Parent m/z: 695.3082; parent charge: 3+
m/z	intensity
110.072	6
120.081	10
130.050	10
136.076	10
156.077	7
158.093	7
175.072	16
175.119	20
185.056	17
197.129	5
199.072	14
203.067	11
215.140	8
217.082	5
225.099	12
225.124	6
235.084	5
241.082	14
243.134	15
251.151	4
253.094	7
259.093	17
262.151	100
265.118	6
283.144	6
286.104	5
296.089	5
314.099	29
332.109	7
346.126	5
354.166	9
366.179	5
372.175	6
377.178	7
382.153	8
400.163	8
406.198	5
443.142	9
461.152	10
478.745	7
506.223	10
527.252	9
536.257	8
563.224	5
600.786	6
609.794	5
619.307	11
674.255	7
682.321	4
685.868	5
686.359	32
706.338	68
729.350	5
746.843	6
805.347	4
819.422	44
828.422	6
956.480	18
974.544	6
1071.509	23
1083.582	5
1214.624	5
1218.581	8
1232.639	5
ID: DSEELEYFN[Deamidated]HISIEDSR
Certainty: 0.99
Elemental formula: C89H130N22O36
Calculated monoisotopic mass: 2082.9018 Da
Bonds covered: 13 of 16
Protein: Microprocessor complex subunit DGCR8 (DGCR8, Q8WYQ5)
Interpreted peaks: imm(H) = 110.07, imm(F) = 120.08, imm(Y) = 136.08, y1-NH3 = 158.09, a2 = 175.07, y1 = 175.12, b2-H2O = 185.06, SE-H2O internal = 199.07, b2 = 203.07, EL-CO internal = 215.14, SE internal = 217.08, N[Deamidated]H-CO internal = 225.10, EL-H2O internal = 225.12, EE-H2O internal = 241.08, EL internal = 243.13, HI internal = 251.15, N[Deamidated]H internal = 253.09, EE internal = 259.09, y2 = 262.15, b3-H2O = 314.10, b3 = 332.11, SEE internal = 346.13, EEL-H2O internal = 354.17, N[Deamidated]HI internal = 366.18, EEL internal = 372.18, y3 = 377.18, FN[Deamidated]H internal = 400.16, LEY internal = 406.20, b4-H2O = 443.14, b4 = 461.15, y8++ = 478.75, y4 = 506.22, y9-H2O++ = 527.25, y9++ = 536.26, YFN[Deamidated]H internal = 563.22, y10-H2O++ = 600.79, y10++ = 609.79, y5 = 619.31, y11-H2O++ = 682.32, y6 = 706.34, y12-H2O++ = 746.84, y7 = 819.42, y8 = 956.48, y9 = 1071.51, y10 = 1218.58
Looks chimeric with: REELSNVLAAMR/2 at m/z 694.87, with b6 = 729.35, b7 = 828.42, y9 = 974.54, b10 = 1083.58, b11 = 1214.62, y11 = 1232.64

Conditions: This one is from Homo sapiens. Digestion of the proteins employed trypsin. The data were collected using HCD fragmentation.